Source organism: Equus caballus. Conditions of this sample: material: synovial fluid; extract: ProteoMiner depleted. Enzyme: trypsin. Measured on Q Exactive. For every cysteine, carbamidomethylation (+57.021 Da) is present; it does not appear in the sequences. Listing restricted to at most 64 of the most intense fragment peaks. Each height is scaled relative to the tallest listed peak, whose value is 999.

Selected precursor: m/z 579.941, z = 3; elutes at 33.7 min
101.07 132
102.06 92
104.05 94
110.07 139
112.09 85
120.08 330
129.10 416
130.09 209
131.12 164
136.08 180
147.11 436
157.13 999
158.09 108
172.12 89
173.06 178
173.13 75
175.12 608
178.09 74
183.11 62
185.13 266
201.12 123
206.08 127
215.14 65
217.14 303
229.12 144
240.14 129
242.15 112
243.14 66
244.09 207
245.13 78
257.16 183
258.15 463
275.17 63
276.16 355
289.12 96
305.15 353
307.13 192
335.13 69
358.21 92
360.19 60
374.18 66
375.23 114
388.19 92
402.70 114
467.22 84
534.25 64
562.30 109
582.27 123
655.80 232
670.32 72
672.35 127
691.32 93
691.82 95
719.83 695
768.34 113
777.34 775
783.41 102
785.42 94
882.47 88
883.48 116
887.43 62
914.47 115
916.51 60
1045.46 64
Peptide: ALDGAFTEENRAQCR
Chance of being right: 99%
Next best: none close
Modified residues: only the fixed ones | Chemical formula: C70H112N24O26S | Theoretical neutral mass: 1736.7900 Da | Share of listed intensity explained: 45% | Bond coverage: 9 of 14 | Order not shown by the fragments: A1-L2, T7-E8, N10-R11, A12-C14
Fragment ions:
Q immonium: 101.07
E immonium: 102.06
R-NH3 immonium: 112.09
F immonium: 120.08
a2: 157.13
y1-NH3: 158.09
y1: 175.12
b2: 185.13
internal DGA: 244.09
y6 2+: 402.70
y7 2+: 467.22
y4: 534.25
y9 2+: 582.27
y10 2+: 655.80
y11 2+: 691.32
y11 2+ 13C: 691.82
y12 2+: 719.83
y13-H2O 2+: 768.34
y13 2+: 777.34
y8-NH3: 1045.46